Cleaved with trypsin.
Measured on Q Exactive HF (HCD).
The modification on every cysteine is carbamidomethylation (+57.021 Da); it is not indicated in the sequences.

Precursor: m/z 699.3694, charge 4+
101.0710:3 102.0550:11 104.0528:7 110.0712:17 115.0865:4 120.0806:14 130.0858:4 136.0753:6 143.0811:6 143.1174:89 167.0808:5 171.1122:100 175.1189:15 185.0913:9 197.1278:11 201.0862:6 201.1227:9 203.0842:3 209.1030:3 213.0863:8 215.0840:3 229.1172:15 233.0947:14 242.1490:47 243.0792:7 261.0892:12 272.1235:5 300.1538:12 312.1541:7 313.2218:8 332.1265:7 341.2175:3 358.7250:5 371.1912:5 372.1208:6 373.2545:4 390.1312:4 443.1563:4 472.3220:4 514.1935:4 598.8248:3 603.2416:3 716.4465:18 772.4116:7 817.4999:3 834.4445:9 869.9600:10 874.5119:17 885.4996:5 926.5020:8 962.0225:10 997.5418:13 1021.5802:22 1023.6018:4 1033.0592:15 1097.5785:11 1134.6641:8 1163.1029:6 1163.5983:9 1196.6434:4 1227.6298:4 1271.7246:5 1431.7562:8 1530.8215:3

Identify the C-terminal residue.
Arginine (R).

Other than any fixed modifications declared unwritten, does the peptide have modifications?
No, none to report.

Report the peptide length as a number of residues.
26 residues.

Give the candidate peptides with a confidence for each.
* VAAVEMEAAAIAHVCHLFGTPFVVVR (confidence 0.99)

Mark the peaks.
* 171.1122 = b2
* 143.1174 = a2
* 242.1490 = b3
* 1021.5802 = y9
* 716.4465 = y6
* 110.0712 = Imm-H
* 874.5119 = y8
* 229.1172 = VE internal
* 1033.0592 = y19^2
* 175.1189 = y1
* 233.0947 = EM-CO internal
* 120.0806 = Imm-F
* 997.5418 = y18^2
* 261.0892 = EM internal
* 102.0550 = Imm-E
* 1097.5785 = y20^2
* 869.9600 = y15^2
* 962.0225 = y17^2
* 201.1227 = VE-CO internal
* 834.4445 = y14^2
* 1163.5983 = y21^2 M+1
* 926.5020 = y16^2
* 313.2218 = a4
* 1134.6641 = y10
* 1431.7562 = y12
* 243.0792 = EM-H2O internal
* 104.0528 = Imm-M
* 332.1265 = MEA internal
* 201.0862 = EA internal
* 372.1208 = EME-H2O internal
* 143.0811 = AA internal
* 1163.1029 = y21^2
* 371.1912 = AAVE internal
* 358.7250 = y6^2
* 272.1235 = EAA internal
* 1271.7246 = y11
* 373.2545 = y3
* 1227.6298 = y22^2
* 390.1312 = EME internal
* 115.0865 = AA-CO internal
* 472.3220 = y4
* 341.2175 = b4
* 1530.8215 = y13
* 209.1030 = AH internal
Likely interfering peptide: TTPDVIFVFGFR/2 at m/z 699.87, with b3 300.1538, y6 772.4116, y7 885.4996, y10 1196.6434